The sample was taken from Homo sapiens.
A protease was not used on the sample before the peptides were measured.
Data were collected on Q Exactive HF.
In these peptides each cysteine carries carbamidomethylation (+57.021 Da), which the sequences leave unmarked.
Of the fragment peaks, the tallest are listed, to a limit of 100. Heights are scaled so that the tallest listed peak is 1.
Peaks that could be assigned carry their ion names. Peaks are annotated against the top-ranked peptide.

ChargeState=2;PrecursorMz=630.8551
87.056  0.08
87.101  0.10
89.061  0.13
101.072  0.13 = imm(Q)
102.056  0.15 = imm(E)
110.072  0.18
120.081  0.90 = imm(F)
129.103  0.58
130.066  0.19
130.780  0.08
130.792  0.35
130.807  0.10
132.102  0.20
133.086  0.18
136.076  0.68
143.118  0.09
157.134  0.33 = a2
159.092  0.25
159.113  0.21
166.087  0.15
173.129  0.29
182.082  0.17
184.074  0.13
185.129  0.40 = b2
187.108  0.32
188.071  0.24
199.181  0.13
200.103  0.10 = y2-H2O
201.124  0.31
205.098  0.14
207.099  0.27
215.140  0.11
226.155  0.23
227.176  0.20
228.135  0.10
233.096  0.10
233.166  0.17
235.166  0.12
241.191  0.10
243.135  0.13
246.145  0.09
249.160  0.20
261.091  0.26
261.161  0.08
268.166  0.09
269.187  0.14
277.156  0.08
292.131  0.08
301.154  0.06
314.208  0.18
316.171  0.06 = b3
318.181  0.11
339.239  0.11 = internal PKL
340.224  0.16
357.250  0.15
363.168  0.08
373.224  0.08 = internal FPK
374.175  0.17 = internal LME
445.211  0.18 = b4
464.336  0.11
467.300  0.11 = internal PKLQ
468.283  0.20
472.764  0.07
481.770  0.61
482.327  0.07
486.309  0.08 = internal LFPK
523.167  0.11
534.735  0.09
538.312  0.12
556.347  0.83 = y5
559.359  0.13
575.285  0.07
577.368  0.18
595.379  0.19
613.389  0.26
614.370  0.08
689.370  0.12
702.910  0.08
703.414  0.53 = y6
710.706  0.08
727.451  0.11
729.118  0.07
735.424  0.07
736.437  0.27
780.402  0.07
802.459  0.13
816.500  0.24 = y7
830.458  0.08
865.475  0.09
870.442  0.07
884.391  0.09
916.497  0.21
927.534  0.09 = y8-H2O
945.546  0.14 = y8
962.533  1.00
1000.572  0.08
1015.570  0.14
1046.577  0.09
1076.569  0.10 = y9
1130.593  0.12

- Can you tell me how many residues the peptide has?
  Its length is 11 residues.

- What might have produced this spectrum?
  1) ALMELFPKLQA (very strong)